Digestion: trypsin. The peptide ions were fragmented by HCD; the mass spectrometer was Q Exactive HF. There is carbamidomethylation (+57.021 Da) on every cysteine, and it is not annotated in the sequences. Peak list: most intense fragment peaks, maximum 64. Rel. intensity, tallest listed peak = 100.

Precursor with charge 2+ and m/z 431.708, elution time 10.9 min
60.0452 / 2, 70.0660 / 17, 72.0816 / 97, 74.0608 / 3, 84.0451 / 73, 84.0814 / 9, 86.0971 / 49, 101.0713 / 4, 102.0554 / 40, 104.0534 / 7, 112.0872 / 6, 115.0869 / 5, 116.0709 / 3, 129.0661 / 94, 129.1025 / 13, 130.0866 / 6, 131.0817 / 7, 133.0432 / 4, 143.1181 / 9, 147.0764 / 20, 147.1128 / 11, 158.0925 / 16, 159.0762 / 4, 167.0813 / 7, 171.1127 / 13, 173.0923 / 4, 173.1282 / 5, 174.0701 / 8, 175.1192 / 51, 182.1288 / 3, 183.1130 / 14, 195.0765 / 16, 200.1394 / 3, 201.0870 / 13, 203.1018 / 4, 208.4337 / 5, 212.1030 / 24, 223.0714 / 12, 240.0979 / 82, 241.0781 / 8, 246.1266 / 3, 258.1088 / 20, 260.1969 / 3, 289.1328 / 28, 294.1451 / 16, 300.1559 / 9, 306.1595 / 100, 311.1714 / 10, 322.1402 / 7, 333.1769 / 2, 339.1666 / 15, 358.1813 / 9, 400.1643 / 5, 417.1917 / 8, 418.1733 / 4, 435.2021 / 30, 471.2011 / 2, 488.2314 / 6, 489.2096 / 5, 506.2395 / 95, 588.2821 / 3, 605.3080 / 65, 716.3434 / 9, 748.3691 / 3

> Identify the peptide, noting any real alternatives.
EQVAEMR (98%)

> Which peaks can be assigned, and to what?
{"imm(V)": 72.0816, "imm(E-H2O)": 84.0451, "imm(Q)": 101.0713, "a1": 102.0554, "imm(M)": 104.0534, "imm(R-NH3)": 112.0872, "internal VA-CO": 143.1181, "y1-NH3": 158.0925, "internal VA": 171.1127, "internal AE-CO": 173.0923, "y1": 175.1192, "internal AE": 201.0870, "b2-H2O": 240.0979, "b2": 258.1088, "y2-NH3": 289.1328, "internal VAE": 300.1559, "y2": 306.1595, "b3-H2O": 339.1666, "y6-H2O²⁺": 358.1813, "y3-H2O": 417.1917, "y3-NH3": 418.1733, "y3": 435.2021, "y4-H2O": 488.2314, "y4-NH3": 489.2096, "y4": 506.2395, "y5-NH3": 588.2821, "y5": 605.3080, "y6-NH3": 716.3434}

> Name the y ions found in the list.
y1, y2, y3, y4 and y5.

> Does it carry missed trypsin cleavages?
No, none.

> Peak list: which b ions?
b2.